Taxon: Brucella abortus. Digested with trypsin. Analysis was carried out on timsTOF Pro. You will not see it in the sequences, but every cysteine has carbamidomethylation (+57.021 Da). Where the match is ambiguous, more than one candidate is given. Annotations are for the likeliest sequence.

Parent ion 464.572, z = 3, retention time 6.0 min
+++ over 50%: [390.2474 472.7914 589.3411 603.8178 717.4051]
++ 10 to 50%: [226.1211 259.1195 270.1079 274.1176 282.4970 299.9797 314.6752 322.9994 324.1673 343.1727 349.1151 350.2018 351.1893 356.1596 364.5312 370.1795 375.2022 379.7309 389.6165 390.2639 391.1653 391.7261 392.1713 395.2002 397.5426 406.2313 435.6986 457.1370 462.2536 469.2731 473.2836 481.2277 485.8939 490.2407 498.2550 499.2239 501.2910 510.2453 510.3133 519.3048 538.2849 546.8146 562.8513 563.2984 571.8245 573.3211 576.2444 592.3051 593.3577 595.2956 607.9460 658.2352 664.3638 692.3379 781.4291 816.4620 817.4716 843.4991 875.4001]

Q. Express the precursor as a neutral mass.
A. By the relation M = (m/z − 1.00728) × 3, M is 1390.694 Da.

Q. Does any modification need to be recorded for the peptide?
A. Yes. Mods: oxidation on M5.

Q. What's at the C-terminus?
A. Residue: arginine (R).

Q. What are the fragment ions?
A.
mz,ion
390.25,y3+
589.34,y5+
717.41,y6+
816.46,y7+
472.79,y8++
603.82,y10++
576.24,b6+
350.20,y6-H2O++
595.30,y10-NH3++
391.17,int DM[Oxidation]K

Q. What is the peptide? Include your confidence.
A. GGADM[Oxidation]KVQAQSKR (confidence 99%)

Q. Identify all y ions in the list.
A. y3, y5, y6, y7, y8 and y10.